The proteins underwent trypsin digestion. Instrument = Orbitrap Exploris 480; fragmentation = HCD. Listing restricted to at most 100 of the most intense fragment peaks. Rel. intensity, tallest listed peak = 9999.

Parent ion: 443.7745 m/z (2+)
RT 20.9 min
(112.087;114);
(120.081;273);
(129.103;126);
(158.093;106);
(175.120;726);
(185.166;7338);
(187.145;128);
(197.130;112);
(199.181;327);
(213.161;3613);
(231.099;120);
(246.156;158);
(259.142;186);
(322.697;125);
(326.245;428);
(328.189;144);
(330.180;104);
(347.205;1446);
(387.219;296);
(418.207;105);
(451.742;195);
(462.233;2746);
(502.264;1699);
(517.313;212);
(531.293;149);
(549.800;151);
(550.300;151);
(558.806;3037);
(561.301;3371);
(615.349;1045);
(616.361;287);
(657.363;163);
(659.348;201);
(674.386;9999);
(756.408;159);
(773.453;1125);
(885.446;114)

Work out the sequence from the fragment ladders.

The 2+ precursor at m/z 443.7745 corresponds to a neutral mass of 885.534 Da.

Stepping through the y ions from the C-terminus, beginning from water plus a proton (19.018):
y1 175.120: +156.102 = R
y3 347.205: +172.085 = possibly A + T (order not shown)
y4 462.233: +115.028 = D
y5 561.301: +99.068 = V
y6 674.386: +113.085 = L/I
y7 773.453: +99.067 = V
Step from the last y ion to MH+: 113.09 = L/I

Series: b; read from: N-terminus; start: a proton (1.007):
b2 213.161: +212.154 = possibly L/I + V (order not shown)
b3 326.245: +113.084 = L/I

That gives LVLVD<172.085>R; these steps do not settle the rest. L is written for L/I.

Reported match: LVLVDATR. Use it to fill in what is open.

AT accounts for the 172.085 gap (calc. 172.085).
Its calculated mass is 885.528 Da, and the precursor gives 885.534.

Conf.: near certain, 99%
Peaks accounted for:
112.087,imm R-NH3
158.093,y1-NH3
175.120,y1
185.166,a2
213.161,b2
259.142,y2-NH3
326.245,b3
328.189,int LVD
330.180,y3-NH3
347.205,y3
462.233,y4
561.301,y5
657.363,y6-NH3
674.386,y6
773.453,y7